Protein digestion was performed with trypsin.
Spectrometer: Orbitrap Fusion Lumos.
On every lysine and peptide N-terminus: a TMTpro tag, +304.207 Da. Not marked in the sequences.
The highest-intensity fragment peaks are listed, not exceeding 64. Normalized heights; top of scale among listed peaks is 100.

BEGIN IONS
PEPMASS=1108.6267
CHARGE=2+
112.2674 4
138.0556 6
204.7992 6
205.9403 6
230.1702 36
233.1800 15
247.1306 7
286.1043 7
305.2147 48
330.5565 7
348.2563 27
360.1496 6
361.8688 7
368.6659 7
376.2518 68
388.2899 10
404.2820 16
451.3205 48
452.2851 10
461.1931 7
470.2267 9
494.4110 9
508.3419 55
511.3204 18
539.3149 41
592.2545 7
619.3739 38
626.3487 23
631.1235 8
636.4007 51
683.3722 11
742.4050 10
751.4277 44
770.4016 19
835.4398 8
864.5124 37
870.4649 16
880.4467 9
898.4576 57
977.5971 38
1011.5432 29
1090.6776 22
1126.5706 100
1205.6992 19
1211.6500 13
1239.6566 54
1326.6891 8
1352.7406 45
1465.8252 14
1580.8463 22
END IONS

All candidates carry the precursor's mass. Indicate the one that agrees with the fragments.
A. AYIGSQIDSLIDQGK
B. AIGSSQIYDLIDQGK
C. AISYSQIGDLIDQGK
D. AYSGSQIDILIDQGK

AYSGSQIDILIDQGK, option D. How many b and y ions match? 12 for A, 11 for B, 11 for C and 20 for D.

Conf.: 99%
Marked peaks:
ion	m/z
y1+	451.32
y2+	508.34
y3+	636.40
y4+	751.43
y5+	864.51
y6+	977.60
y7+	1090.68
y8+	1205.70
b1+	376.25
b2+	539.31
b3+	626.35
b4+	683.37
b5+	770.40
b6+	898.46
b7+	1011.54
b8+	1126.57
b9+	1239.66
b10+	1352.74
b11+	1465.83
b12+	1580.85
y3-NH3+	619.37
b6-H2O+	880.45
a1+	348.26
a2+	511.32
a5+	742.41
a6+	870.46
internal-SGSQ	360.15
whole tag	305.21